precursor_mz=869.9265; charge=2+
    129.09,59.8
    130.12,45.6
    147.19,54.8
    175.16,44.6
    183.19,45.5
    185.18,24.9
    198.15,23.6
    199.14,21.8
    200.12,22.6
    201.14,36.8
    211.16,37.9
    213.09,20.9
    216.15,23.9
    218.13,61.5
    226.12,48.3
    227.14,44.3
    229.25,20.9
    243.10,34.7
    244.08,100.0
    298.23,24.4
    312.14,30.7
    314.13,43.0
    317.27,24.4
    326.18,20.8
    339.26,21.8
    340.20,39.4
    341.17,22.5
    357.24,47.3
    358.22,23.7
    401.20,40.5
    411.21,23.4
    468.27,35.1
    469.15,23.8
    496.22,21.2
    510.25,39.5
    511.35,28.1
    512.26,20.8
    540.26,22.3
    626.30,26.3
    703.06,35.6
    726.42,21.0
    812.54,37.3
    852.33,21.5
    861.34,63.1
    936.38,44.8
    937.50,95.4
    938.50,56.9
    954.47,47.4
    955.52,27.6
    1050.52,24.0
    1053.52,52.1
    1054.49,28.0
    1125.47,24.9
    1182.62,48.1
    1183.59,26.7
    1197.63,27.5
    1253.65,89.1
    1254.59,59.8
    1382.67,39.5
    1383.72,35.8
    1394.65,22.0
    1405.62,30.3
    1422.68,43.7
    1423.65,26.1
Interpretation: QDLEAEVSQLTGEVAK with a sodium ion in place of a proton (+21.982 Da) (unlocalised)
Confidence in the match: 90%
From protein: Protein diaphanous homolog 1 (DIAPH1, O60610) | Residues: 535-550 | Taxon: Homo sapiens
Peak labels:
y1: 147.19
y2: 218.13
y3: 317.27
y4: 468.27
y6: 626.30
y9: 954.47
y10: 1053.52
y11: 1182.62
y12: 1253.65
y13: 1382.67
b2: 244.08
b3: 357.24
b13: 1422.68
y1-H2O: 129.09
y2-H2O: 200.12
b2-H2O: 226.12
b3-H2O: 339.26
b3-NH3: 340.20
b5-NH3: 540.26
b11-NH3: 1197.63
b13-NH3: 1405.62
a2: 216.15
a13: 1394.65
y9+i: 955.52
y10+i: 1054.49
y11+i: 1183.59
y12+i: 1254.59
y13+i: 1383.72
b13+i: 1423.65

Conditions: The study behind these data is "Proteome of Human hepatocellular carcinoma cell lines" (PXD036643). Taxonomy: Homo sapiens. Protease: trypsin. The measurements used Q Exactive HF as the mass spectrometer and HCD for fragmentation. The fragment scans are low resolution (about ±0.5 m/z).